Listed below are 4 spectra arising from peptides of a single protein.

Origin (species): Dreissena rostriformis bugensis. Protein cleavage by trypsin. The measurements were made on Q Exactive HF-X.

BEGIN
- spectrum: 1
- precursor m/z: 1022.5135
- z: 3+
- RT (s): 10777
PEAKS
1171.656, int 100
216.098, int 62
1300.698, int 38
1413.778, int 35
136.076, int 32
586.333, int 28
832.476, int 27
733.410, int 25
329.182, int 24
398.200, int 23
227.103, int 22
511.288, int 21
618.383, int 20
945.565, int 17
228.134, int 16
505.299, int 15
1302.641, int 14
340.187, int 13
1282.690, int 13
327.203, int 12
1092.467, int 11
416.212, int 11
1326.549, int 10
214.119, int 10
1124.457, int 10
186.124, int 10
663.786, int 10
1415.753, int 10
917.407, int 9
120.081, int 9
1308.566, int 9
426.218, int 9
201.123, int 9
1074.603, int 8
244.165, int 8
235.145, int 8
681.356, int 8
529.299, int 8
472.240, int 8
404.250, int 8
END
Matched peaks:
136.076  imm Y
186.124  int. NV-CO
201.123  int. IS
214.119  int. NV
216.098  b2
227.103  int. EP
228.134  int. LN
327.203  int. LNV
329.182  b3
340.187  int. LEP
398.200  b4-H2O
404.250  y4
416.212  b4
505.299  y5
511.288  b5-H2O
529.299  b5
586.333  y11 2+
618.383  y6
733.410  y7
832.476  y8
945.565  y9
1074.603  y10
1092.467  b10
1171.656  y11
1282.690  y12-H2O
1300.698  y12
1326.549  b12
1413.778  y13
Assignment: SQISISNC(cam)SDYALNVLEPEIVDLTGSLK (0.99)

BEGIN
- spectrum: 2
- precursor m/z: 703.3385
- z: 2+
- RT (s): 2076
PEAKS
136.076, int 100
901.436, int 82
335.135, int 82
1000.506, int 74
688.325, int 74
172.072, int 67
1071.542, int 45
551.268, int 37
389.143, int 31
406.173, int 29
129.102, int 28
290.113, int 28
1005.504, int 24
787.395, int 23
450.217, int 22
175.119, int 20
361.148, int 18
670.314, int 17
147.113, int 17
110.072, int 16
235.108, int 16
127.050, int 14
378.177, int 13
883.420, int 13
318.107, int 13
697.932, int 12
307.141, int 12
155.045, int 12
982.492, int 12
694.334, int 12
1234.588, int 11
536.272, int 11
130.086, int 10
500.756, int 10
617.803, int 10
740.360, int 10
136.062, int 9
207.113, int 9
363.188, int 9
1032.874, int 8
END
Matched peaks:
110.072  imm H
129.102  y1-H2O
130.086  y1-NH3
136.076  imm Y
147.113  y1
155.045  b2-NH3
172.072  b2
207.113  int. YA-CO
235.108  int. YA
307.141  a3
318.107  b3-NH3
335.135  b3
363.188  y3
378.177  a4
389.143  b4-NH3
406.173  b4
450.217  y4
500.756  y9 2+
536.272  y10 2+
551.268  y5
617.803  y11 2+
670.314  y6-H2O
688.325  y6
694.334  precursor-H2O 2+
787.395  y7
883.420  y8-H2O
901.436  y8
982.492  y9-H2O
1000.506  y9
1071.542  y10
Assignment: GNYAVNVHTSSEK (0.99)

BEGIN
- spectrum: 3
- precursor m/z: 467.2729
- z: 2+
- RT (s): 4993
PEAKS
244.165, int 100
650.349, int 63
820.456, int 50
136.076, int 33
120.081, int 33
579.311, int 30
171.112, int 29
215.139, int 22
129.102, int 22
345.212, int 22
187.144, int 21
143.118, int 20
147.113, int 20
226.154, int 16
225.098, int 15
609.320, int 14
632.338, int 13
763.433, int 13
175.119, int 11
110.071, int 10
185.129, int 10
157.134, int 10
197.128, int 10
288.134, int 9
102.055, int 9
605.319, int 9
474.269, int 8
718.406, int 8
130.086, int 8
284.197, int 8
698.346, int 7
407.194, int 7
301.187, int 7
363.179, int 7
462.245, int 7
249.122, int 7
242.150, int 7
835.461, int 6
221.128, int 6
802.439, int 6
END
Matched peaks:
120.081  imm F
129.102  y1-H2O
130.086  y1-NH3
143.118  a2
147.113  y1
157.134  int. IA-CO
171.112  b2
185.129  int. IA
221.128  int. FT-CO
226.154  y2-H2O
242.150  int. GIA
244.165  y2
249.122  int. FT
284.197  b3
345.212  y3
407.194  int. ASFT
474.269  y4-H2O
579.311  y5
632.338  y6-H2O
650.349  y6
763.433  y7
802.439  y8-H2O
820.456  y8
Assignment: LGIASFTPK (0.99)

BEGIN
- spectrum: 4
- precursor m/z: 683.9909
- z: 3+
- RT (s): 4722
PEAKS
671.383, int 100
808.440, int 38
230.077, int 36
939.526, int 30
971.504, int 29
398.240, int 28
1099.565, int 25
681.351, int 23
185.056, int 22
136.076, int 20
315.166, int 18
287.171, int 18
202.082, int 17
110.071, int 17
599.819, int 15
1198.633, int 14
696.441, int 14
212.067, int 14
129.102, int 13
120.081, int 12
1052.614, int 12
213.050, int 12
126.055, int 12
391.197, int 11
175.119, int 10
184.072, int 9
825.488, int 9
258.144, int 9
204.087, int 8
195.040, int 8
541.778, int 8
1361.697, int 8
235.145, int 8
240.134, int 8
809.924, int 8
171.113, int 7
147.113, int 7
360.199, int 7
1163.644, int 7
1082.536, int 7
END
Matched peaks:
110.071  imm H
136.076  imm Y
175.119  y1
202.082  a2
212.067  b2-H2O
213.050  b2-NH3
230.077  b2
240.134  int. GSI-H2O
258.144  int. GSI
360.199  y3
391.197  int. YVQ
541.778  y9-NH3 2+
599.819  y10 2+
671.383  y6
681.351  y11 2+
808.440  y7
809.924  y14 2+
971.504  y8
1082.536  y9-NH3
1099.565  y9
1198.633  y10
1361.697  y11
Assignment: DNSDGSIYVQYHPTIQGR (0.99)

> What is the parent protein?
Filamin-A (DPMN_032751, A0A9D4RKE0, Dreissena polymorpha).

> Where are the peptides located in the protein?
DNSDGSIYVQYHPTIQGR (30-47), SQISISNCSDYALNVLEPEIVDLTGSLK (167-194), LGIASFTPK (213-221), GNYAVNVHTSSEK (224-236).

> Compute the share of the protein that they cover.
68 of 916 residues covered (7%).